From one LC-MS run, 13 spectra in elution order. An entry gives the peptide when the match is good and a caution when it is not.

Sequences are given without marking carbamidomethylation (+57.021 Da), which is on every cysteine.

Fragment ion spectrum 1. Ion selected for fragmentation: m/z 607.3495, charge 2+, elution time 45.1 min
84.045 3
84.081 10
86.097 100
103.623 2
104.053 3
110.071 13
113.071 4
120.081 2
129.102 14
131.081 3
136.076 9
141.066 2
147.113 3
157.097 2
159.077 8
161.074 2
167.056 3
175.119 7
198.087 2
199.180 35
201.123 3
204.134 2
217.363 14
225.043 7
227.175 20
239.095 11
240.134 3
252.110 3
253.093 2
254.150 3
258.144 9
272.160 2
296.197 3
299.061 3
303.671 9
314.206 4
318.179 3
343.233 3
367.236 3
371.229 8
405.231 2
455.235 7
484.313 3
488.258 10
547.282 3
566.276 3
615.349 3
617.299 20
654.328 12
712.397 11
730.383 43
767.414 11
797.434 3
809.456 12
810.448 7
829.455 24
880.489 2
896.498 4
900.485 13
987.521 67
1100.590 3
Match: ILSAVIEQNAR - 99%
Protein's organism: Streptococcus mutans
Interpreted peaks: 84.045 immonium E-H2O, 86.097 immonium L/I, 131.081 int(SA-CO), 141.066 int(SA-H2O), 159.077 int(SA), 175.119 y1, 199.180 a2, 201.123 int(LS), 227.175 b2, 240.134 int(SAV-H2O), 254.150 int(LSA-H2O), 258.144 int(SAV), 272.160 int(LSA), 296.197 b3-H2O, 314.206 b3, 367.236 b4-H2O, 371.229 int(LSAV), 484.313 b5, 488.258 y4, 617.299 y5, 730.383 y6, 829.455 y7, 900.485 y8, 987.521 y9, 1100.590 y10

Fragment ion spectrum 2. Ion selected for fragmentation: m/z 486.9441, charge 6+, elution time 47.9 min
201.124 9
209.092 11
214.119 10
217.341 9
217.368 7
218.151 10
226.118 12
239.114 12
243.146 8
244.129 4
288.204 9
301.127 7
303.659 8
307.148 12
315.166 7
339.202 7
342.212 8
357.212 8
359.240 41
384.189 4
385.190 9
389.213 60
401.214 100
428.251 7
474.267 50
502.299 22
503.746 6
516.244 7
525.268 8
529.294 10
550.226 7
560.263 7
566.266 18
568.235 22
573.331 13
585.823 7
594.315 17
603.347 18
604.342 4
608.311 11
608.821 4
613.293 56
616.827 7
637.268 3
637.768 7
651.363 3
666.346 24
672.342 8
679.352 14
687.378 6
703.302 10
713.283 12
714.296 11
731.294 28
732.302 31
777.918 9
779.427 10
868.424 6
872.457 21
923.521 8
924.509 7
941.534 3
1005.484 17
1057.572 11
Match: AVNKVNVSLHTAKPGMVIGKGGANVDALR - 90%
Protein's organism: Streptococcus mutans
Interpreted peaks: 243.146 int(GKG), 288.204 y2, 342.212 y3-NH3, 359.240 y3, 385.190 int(PGMV), 474.267 y4, 529.294 y11^2, 573.331 y5, 585.823 y12^2, 687.378 y6, 777.918 y16^2, 872.457 y9, 1057.572 y11

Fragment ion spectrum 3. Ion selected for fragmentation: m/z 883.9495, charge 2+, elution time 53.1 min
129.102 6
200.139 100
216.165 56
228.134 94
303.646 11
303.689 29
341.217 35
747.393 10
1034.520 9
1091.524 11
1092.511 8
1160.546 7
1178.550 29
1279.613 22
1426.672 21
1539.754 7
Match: NIIFTSGGTESNNTAIK - 90%
Protein's organism: Streptococcus mutans
Interpreted peaks: 129.102 y1-H2O, 200.139 a2, 228.134 b2, 341.217 b3, 747.393 y7, 1034.520 y10, 1091.524 y11, 1160.546 y12-H2O, 1178.550 y12, 1279.613 y13, 1426.672 y14, 1539.754 y15

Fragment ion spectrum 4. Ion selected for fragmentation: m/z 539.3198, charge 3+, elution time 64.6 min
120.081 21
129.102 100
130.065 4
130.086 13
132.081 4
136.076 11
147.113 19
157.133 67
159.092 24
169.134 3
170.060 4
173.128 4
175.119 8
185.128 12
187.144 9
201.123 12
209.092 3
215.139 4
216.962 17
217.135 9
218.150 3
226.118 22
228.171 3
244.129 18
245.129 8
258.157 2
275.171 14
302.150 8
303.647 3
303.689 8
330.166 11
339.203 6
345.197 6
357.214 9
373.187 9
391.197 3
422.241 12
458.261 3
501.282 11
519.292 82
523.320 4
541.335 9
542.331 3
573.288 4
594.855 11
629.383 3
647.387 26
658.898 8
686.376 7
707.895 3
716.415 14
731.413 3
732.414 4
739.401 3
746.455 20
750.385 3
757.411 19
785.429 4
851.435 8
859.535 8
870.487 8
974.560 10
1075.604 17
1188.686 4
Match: AIDKLTDIVKPFGAK - 99%
Protein's organism: Streptococcus mutans
Interpreted peaks: 120.081 immonium F, 129.102 y1-H2O, 130.086 y1-NH3, 147.113 y1, 157.133 a2, 185.128 b2, 187.144 int(LT-CO), 201.123 y2-NH3, 215.139 int(LT), 217.135 int(PF-CO), 218.150 y2, 228.171 int(VK), 244.129 int(DK), 245.129 int(PF), 275.171 y3, 302.150 int(PFG), 330.166 int(LTD), 357.214 int(IDK), 373.187 int(PFGA), 422.241 y4, 458.261 int(DKLT), 519.292 y5, 523.320 b5-H2O, 541.335 b5, 594.855 y11^2, 647.387 y6, 658.898 y12^2, 707.895 y13-NH3^2, 716.415 y13^2, 739.401 b7-H2O, 746.455 y7, 757.411 b7, 859.535 y8, 870.487 b8, 974.560 y9, 1075.604 y10, 1188.686 y11

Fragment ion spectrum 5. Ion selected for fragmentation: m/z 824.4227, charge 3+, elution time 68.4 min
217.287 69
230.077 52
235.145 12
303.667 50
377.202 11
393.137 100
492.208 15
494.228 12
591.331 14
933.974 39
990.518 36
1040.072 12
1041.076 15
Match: NDYVIGADHIADNRNVLTITEK - 90%
Protein's organism: Streptococcus mutans
Interpreted peaks: 230.077 b2, 377.202 y3, 393.137 b3, 492.208 b4, 591.331 y5, 933.974 y17^2, 990.518 y18^2, 1040.072 y19^2

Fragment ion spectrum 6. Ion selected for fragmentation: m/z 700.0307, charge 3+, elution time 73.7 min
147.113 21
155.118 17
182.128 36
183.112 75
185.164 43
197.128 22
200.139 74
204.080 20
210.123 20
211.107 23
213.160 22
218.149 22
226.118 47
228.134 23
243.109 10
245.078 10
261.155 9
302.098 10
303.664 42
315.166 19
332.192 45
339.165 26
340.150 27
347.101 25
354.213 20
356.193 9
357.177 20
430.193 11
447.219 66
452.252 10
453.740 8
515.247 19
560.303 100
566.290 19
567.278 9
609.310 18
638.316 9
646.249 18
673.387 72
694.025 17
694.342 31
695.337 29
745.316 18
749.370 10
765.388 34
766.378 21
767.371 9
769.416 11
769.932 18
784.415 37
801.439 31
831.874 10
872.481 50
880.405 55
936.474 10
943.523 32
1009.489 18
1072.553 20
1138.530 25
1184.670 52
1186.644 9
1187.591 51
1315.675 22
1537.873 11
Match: QVELNQAKDEAAQIIDNAK - 99%
Protein's organism: Streptococcus mutans
Interpreted peaks: 147.113 y1, 200.139 a2, 210.123 b2-H2O, 211.107 b2-NH3, 218.149 y2, 228.134 b2, 243.109 int(NQ), 245.078 int(DE), 315.166 y3-NH3, 332.192 y3, 339.165 b3-H2O, 340.150 b3-NH3, 356.193 int(LNQ), 357.177 b3, 430.193 y4-NH3, 447.219 y4, 452.252 b4-H2O, 560.303 y5, 566.290 b5-H2O, 567.278 b5-NH3, 673.387 y6, 694.025 prec-H2O^3, 695.337 b6-NH3, 765.388 b7-H2O, 766.378 b7-NH3, 784.415 y7-NH3, 801.439 y7, 872.481 y8, 943.523 y9, 1009.489 b9-NH3, 1072.553 y10, 1138.530 b10-NH3, 1187.591 y11, 1315.675 y12

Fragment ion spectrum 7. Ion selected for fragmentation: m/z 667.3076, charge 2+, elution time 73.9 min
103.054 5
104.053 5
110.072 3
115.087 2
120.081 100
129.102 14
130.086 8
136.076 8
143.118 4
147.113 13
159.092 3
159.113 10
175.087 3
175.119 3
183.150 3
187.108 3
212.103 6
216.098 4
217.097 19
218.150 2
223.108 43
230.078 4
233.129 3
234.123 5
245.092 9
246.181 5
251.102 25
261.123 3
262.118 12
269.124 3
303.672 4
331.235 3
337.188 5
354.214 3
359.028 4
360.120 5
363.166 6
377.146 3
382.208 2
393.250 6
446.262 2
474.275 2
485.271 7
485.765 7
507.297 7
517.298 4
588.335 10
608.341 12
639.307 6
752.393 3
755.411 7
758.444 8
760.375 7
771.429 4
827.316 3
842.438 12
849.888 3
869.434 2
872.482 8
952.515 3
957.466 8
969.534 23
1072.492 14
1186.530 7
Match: FNDDSFTNFVK - 99%
Protein's organism: Streptococcus mutans
Interpreted peaks: 120.081 immonium F, 129.102 y1-H2O, 130.086 y1-NH3, 147.113 y1, 216.098 int(TN), 230.078 int(ND), 234.123 a2, 245.092 b2-NH3, 246.181 y2, 262.118 b2, 360.120 b3-NH3, 363.166 int(FTN), 377.146 b3, 393.250 y3, 507.297 y4, 608.341 y5, 755.411 y6, 827.316 b7, 842.438 y7, 957.466 y8, 1072.492 y9, 1186.530 y10
Apparently also in the isolation window: SYLPNGLAADLAK (2+), giving 218.150 y2, 251.102 b2, 331.235 y3, 446.262 y4, 517.298 y5, 588.335 y6, 758.444 y8, 872.482 y9, 969.534 y10

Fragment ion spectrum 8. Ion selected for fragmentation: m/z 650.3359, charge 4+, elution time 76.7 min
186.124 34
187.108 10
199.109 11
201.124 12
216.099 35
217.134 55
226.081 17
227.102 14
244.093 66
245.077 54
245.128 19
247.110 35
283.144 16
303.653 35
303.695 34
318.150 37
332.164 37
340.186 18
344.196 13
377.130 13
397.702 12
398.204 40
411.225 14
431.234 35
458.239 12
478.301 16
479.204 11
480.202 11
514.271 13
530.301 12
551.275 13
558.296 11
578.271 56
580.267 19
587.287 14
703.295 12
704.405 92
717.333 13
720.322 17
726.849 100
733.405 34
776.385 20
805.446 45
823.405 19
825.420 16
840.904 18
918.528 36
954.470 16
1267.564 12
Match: GKYFGTDGVRGEANVELTPELAFK - 90%
Protein's organism: Streptococcus mutans
Interpreted peaks: 186.124 b2, 332.164 b3-NH3, 340.186 int(PEL), 411.225 int(PELA), 478.301 y4, 558.296 int(PELAF), 704.405 y6, 726.849 b14^2, 776.385 b15^2, 805.446 y7, 840.904 b16^2, 918.528 y8

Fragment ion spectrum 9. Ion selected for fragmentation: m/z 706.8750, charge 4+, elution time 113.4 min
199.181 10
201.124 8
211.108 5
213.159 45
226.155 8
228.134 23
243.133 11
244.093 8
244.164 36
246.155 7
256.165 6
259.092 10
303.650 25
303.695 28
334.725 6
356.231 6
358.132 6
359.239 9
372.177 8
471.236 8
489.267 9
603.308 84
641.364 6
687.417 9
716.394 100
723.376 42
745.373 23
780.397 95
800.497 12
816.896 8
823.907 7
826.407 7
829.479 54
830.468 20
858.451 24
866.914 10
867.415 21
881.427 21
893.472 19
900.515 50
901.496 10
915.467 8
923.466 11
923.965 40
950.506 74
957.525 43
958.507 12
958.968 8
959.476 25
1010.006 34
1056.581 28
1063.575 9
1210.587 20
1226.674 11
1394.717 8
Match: VLEEMGLETIGTHGTTAALALLNDQVK - 90%
Protein's organism: Streptococcus mutans
Interpreted peaks: 213.159 b2, 256.165 int(AAL), 356.231 y3-H2O, 358.132 int(NDQ), 372.177 int(LEE), 489.267 y4, 603.308 y5, 716.394 y6, 826.407 b16-H2O^2, 829.479 y7, 900.515 y8

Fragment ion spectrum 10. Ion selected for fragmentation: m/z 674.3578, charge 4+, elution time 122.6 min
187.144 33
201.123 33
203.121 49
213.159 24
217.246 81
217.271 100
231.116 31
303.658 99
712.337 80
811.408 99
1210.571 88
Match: LSTIQSADLILVMVDGNIVEQGNHK - 60%; anything else - 40%
Interpreted peaks: 201.123 b2, 203.121 int(VM-CO), 213.159 int(LV), 231.116 int(VM), 712.337 y6, 811.408 y7, 1210.571 y11

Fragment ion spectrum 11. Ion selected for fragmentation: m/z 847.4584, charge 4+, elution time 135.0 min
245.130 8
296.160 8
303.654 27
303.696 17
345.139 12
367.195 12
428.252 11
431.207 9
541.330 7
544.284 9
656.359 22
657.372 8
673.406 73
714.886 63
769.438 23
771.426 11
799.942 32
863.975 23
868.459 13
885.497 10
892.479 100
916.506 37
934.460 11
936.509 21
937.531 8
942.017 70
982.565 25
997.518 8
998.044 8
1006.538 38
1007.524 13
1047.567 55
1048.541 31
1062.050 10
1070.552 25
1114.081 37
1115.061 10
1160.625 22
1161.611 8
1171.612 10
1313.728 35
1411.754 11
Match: LGKELDLFMISQEVGQGLPFWLPDGATIRR - 90%
Protein's organism: Streptococcus mutans
Interpreted peaks: 245.130 int(MI), 345.139 int(SQE), 428.252 b4, 431.207 int(PFW), 541.330 b5, 656.359 b6, 657.372 y11-H2O^2, 673.406 y6, 714.886 y12^2, 769.438 b7, 771.426 y13^2, 799.942 y14^2, 863.975 y15^2, 868.459 y8-NH3, 885.497 y8, 892.479 y16^2, 916.506 b8, 942.017 y17^2, 997.518 y18-H2O^2, 998.044 y18-NH3^2, 1006.538 y18^2, 1047.567 b9, 1062.050 y19-NH3^2, 1070.552 y19^2, 1114.081 y20^2, 1160.625 b10, 1161.611 y21-H2O^2, 1313.728 y11-H2O, 1411.754 y12-NH3

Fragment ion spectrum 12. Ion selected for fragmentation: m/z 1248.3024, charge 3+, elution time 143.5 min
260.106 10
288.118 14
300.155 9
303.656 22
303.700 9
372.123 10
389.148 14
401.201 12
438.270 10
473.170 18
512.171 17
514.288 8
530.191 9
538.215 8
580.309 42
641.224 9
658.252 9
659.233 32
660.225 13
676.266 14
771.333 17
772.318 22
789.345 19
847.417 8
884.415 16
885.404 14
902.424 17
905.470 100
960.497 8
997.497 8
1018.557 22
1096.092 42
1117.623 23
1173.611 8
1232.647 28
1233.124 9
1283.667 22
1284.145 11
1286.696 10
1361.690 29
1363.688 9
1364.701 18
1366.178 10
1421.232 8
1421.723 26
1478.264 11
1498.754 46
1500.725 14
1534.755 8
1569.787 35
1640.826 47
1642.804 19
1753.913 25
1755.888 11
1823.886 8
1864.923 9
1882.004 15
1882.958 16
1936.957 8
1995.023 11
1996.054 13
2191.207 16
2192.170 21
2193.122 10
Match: QMETGELIIYTSADPVLQIAAHEDVIPLDELYR - 99%
Protein's organism: Streptococcus mutans
Interpreted peaks: 260.106 b2, 288.118 int(ETG), 300.155 int(GEL), 372.123 b3-NH3, 389.148 b3, 401.201 int(TGEL), 438.270 int(PVLQ), 473.170 b4-NH3, 530.191 b5-NH3, 580.309 y4, 658.252 b6-H2O, 659.233 b6-NH3, 676.266 b6, 771.333 b7-H2O, 772.318 b7-NH3, 789.345 b7, 884.415 b8-H2O, 885.404 b8-NH3, 902.424 b8, 905.470 y7, 997.497 b9-H2O, 1018.557 y8, 1096.092 y19^2, 1117.623 y9, 1232.647 y10, 1361.690 y11, 1364.701 y24^2, 1421.232 y25^2, 1421.723 y25^2 isotope, 1498.754 y12, 1569.787 y13, 1640.826 y14, 1753.913 y15, 1864.923 y16-NH3, 2191.207 y19

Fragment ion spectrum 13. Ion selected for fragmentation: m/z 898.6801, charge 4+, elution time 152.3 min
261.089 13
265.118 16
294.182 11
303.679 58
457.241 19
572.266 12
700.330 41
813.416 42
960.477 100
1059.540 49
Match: TYTAEDFAAYKAEQGLAMEVDDLVFIQDYFK - 90%
Protein's organism: Streptococcus mutans
Interpreted peaks: 261.089 int(ME), 265.118 b2, 294.182 y2, 457.241 y3, 572.266 y4, 700.330 y5, 813.416 y6, 960.477 y7, 1059.540 y8

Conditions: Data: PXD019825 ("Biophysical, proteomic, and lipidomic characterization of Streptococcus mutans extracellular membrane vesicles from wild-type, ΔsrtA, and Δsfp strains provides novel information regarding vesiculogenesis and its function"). This sample is of Streptococcus mutans serotype C origin. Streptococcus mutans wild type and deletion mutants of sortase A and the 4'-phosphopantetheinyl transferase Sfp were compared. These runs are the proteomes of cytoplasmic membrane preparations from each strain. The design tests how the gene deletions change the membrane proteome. The sample: material: cytoplasmic membrane; medium: Terleckyj defined medium; genotype: wild type. Digested with trypsin. The instrument was Q Exactive HF.